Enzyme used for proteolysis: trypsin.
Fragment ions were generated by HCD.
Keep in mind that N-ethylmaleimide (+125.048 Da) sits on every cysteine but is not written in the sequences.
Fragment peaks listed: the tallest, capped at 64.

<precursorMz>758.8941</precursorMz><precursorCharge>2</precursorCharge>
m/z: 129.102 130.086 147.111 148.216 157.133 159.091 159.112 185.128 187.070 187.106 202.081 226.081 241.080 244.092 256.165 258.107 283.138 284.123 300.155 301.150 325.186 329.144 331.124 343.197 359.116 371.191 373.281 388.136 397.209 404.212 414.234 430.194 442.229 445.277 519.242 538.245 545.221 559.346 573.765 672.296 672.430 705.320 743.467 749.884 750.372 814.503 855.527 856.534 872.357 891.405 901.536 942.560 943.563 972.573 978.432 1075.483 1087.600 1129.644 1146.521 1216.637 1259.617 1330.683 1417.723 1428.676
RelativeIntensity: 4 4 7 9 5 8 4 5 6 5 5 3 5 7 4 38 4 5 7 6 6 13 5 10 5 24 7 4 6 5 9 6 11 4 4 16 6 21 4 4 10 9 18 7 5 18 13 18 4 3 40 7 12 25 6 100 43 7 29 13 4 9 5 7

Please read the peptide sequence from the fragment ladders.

From precursor m/z 758.8941 and charge 2+, the neutral mass comes to 1515.774 Da.

In the y series, reading runs from the C-terminus and begins at water plus a proton (19.018):
y1 147.111: +128.093 = K
y3 373.281: +226.170 = possibly L/I + L/I
y? 559.346: +186.065 = perhaps W, or A + D, or E + G (order unknown)
y? 672.430: +113.084 = L/I
y? 743.467: +71.037 = A
y? 814.503: +71.036 = A
y? 901.536: +87.033 = S
y? 972.573: +71.037 = A
y? 1087.600: +115.027 = D
y? 1216.637: +129.037 = E
y? 1330.683: +114.046 = N
y? 1417.723: +87.040 = S
The whole peptide (MH+) lies 99.06 above the last y ion, matching V

b ladder (N-terminus first), start = proton (1.007):
b? 187.106: +186.099 = perhaps W, or S + V (order unknown)
b? 301.150: +114.044 = N
b? 430.194: +129.044 = E
b? 545.221: +115.027 = D

Together the steps give VSNEDASAAL(186.065 Da)(226.170 Da)K, with each open stretch written as its mass. L = Leu or Ile.

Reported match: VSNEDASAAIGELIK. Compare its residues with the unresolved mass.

186.065: GE, 186.064 by calculation
226.170: LI, 226.168 by calculation
The peptide's calculated mass is 1515.778 Da.

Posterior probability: 99%
Assignments:
* 129.102 = y1-H2O
* 130.086 = y1-NH3
* 147.111 = y1
* 159.112 = a2
* 187.106 = b2
* 256.165 = internal AAI
* 283.138 = b3-H2O
* 284.123 = b3-NH3
* 300.155 = internal IGE
* 301.150 = b3
* 331.124 = internal SNE
* 343.197 = internal SAAI
* 371.191 = internal AIGE
* 373.281 = y3
* 430.194 = b4
* 545.221 = b5
* 559.346 = y5
* 672.430 = y6
* 743.467 = y7
* 814.503 = y8
* 901.536 = y9
* 972.573 = y10
* 1087.600 = y11
* 1216.637 = y12
* 1330.683 = y13
* 1417.723 = y14